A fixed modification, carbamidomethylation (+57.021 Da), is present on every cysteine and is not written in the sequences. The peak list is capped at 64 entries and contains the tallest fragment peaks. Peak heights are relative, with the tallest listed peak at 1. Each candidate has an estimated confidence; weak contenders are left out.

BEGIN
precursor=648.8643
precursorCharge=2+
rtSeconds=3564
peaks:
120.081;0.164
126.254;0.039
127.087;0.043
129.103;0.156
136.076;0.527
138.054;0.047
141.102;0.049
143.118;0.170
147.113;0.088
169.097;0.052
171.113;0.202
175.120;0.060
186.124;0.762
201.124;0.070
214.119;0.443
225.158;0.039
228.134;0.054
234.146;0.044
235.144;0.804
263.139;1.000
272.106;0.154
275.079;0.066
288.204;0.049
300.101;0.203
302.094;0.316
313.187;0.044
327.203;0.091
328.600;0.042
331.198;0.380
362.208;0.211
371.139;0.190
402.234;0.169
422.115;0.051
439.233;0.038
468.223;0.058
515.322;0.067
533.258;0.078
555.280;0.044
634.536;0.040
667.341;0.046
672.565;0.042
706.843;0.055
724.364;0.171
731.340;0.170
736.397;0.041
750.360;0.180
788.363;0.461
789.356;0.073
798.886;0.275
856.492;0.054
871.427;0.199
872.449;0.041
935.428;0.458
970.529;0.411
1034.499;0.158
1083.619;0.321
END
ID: NVINNVQLAPSK
How sure: 99%
Alternatives: none in contention
Calculated monoisotopic mass: 1295.7197 Da
Mass error: -4.4 ppm
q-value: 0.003
Source protein: Glutamine ABC transporter ATP-binding protein (glnQ, A0A3Q8CKJ0)
Protein positions: 97-108
Neutral mass: 1295.714 Da
Cleavage: one end was not made by the enzyme
Residues the ladder does not order: N1-V2, N5-Q7
Peak labels:
ion	m/z
y1-H2O	129.103
y1	147.113
a2	186.124
b2	214.119
y2	234.146
y3-H2O	313.187
b3	327.203
y3	331.198
y4	402.234
y5	515.322
y8	856.492
y9	970.529
y10	1083.619

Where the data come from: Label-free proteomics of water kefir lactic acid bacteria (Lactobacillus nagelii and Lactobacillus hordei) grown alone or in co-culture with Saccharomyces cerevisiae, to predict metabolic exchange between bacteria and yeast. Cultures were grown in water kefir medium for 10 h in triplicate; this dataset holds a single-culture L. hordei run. The sample: organism: Liquorilactobacillus hordei; strain: TMW 1.1822; material: whole culture cells; treatment: none (single culture); time: 10 hour; medium: water kefir medium. Peptides were generated by digestion with trypsin. Spectra from Q Exactive HF, fragmentation method HCD.